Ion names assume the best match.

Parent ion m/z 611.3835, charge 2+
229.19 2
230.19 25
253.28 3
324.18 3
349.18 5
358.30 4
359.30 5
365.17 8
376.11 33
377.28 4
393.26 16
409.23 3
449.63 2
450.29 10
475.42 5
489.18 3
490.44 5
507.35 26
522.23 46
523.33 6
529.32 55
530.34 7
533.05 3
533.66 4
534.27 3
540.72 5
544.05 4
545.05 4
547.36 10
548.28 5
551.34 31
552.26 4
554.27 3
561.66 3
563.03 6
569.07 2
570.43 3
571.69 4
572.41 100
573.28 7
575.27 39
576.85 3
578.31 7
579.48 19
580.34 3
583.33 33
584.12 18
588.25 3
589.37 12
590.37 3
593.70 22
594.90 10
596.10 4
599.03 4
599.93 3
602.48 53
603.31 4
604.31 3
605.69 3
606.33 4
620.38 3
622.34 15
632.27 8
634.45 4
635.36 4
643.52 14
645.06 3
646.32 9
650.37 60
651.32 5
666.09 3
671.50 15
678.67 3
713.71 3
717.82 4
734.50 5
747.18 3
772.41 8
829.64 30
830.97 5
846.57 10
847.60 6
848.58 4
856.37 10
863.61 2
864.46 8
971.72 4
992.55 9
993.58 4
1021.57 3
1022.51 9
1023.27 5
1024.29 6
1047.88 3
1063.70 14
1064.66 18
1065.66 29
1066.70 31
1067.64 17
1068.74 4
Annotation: y(3) 572.41 | b(4) 650.37 | precursor-H2O^2 602.48 | y(1) 376.11 | b(3) 551.34 | y(6) 829.64 | b(1) 393.26 | y(4) 671.50 | b(6) 846.57 | b(2) 450.29 | a(1) 365.17 | y(3)+i 573.28 | b(6)+i 847.60 | y(2) 475.42 | b(4)+i 651.32 | y(1)-NH3 359.30 | y(1)+i 377.28 | b(3)+i 552.26 | y(1)-H2O 358.30
Candidate: (tmt)-YGTVPVK(tmt) (99%)
PTMs: a TMT 6/10/11-plex tag on the N-terminus and a TMT 6/10/11-plex tag on K7
Elemental formula: C52[13C]8H98N10[15N]2O14
Monoisotopic mass: 1220.7535 Da
Precursor error: -0.8 ppm
Matched intensity: 36%
Order taken from the database: none

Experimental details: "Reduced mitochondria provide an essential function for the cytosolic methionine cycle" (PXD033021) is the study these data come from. Sample species: Paratrimastix pyriformis. Recorded for this sample: material: cells; tmt channels: differential centrifugation subcellular fractions (LOPIT). Digestion: trypsin. Instrument and fragmentation method: Orbitrap Fusion, CID. MS2 resolution: low (0.5 m/z tolerance).